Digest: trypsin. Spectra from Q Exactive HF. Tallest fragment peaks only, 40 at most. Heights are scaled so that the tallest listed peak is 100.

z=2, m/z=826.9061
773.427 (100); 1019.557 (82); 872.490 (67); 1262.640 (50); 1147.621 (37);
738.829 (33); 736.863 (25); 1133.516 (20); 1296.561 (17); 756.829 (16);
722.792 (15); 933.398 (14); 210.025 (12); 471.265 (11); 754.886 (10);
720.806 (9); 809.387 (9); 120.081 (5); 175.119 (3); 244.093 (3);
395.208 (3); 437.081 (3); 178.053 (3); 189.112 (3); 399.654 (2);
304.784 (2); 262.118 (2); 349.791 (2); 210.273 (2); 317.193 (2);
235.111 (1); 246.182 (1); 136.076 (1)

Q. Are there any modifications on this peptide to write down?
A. No.

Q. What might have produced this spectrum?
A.
- FNEDGAFVGSLQAAAR 0.99

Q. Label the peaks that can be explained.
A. y1+ at 175.119 | y3+ at 317.193 | y8+ at 773.427 | y9+ at 872.490 | y10+ at 1019.557 | y12+ at 1147.621 | y13+ at 1262.640 | b2+ at 262.118 | int. NE at 244.093 | Imm-F at 120.081

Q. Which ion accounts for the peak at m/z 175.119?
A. The ion at m/z 175.119 is y1+, corresponding to the last residue (R), charge 1+.

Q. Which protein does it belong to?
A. Protein ENHANCED DISEASE RESISTANCE 2 C-terminal domain-containing protein (CHLRE_17g745697v5, A0A2K3CS36), residues 530 to 545.